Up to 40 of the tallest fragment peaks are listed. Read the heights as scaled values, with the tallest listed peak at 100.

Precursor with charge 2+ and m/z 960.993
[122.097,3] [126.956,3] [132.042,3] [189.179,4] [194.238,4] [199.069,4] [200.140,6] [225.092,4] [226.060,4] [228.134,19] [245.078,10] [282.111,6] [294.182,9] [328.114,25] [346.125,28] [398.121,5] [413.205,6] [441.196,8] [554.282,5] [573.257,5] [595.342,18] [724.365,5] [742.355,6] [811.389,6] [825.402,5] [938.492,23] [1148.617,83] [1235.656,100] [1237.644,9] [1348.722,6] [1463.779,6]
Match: EDTLNISPILN[Deamidated]DTSIFK
Est. probability: 95%
Share of listed intensity explained: 81%
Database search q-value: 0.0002
From protein: Nuclear pore complex protein (LOC113505821, A0A7E5WVA0)
Observed mass: 1919.971 Da
Residues whose order the peaks leave open: E1-D2, L4-N5, P8-I9, N11-D12, T13-I15, F16-K17
Fragment ions:
200.14: LN-CO internal
228.13: LN internal
245.08: b2+
294.18: y2+
328.11: b3-H2O+
346.13: b3+
441.20: b4-H2O+
554.28: PILN[Deamidated]D internal
573.26: b5+
595.34: y5+
825.40: y7+
938.49: y8+
1148.62: y10+
1235.66: y11+
1348.72: y12+

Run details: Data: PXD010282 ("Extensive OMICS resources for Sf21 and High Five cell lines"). Species listed for the study: Spodoptera frugiperda and Trichoplusia ni. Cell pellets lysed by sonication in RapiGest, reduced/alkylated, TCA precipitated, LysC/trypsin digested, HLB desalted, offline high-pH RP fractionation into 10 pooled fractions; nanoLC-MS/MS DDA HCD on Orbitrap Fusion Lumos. Sample conditions: strain: High Five; material: cells; extract: tryptic peptides, high pH reversed-phase prefractionated; method: MaxQuant Andromeda peak list, HCD FTMS. Protease used: trypsin. Multiply charged fragments may be listed at their singly charged m/z, since the data were charge-deconvoluted.